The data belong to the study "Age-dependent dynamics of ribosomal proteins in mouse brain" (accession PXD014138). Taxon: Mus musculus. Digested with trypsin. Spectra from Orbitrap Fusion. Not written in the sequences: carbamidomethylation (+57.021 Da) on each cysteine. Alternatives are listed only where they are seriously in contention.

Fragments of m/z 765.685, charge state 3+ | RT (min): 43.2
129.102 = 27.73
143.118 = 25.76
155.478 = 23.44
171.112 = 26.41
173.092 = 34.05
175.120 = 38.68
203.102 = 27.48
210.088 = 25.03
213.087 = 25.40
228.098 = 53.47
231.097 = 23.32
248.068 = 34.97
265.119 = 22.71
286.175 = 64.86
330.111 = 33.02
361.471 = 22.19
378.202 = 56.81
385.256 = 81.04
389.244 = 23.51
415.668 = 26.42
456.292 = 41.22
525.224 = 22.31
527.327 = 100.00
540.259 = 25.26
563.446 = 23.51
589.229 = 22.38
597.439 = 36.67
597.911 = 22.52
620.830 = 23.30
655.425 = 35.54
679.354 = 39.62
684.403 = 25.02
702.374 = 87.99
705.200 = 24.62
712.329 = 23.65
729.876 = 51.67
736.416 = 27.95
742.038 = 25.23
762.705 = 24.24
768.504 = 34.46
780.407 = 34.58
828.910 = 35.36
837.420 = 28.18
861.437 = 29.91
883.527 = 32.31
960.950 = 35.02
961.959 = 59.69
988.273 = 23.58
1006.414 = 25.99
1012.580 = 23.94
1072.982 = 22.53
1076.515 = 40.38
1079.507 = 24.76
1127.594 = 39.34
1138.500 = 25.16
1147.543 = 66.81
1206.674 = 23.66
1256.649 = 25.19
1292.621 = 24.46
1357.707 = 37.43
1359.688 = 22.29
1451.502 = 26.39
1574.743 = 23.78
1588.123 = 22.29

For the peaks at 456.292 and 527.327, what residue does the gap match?
The match is alanine (A): gap 71.035, residue mass 71.037.

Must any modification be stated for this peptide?
No modification to report.

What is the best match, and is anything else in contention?
GSTESCNTTTEDEDLKAAPLR
Match probability: 99%

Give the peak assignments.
[(175.120, "y1"), (228.098, "b3-H2O"), (385.256, "y3"), (456.292, "y4"), (527.327, "y5"), (655.425, "y6"), (679.354, "y12(2+)"), (729.876, "y13(2+)"), (768.504, "y7"), (780.407, "y14(2+)"), (828.910, "y15-NH3(2+)"), (837.420, "y15(2+)"), (883.527, "y8"), (960.950, "y17(2+)"), (1012.580, "y9"), (1127.594, "y10"), (1256.649, "y11"), (1357.707, "y12")]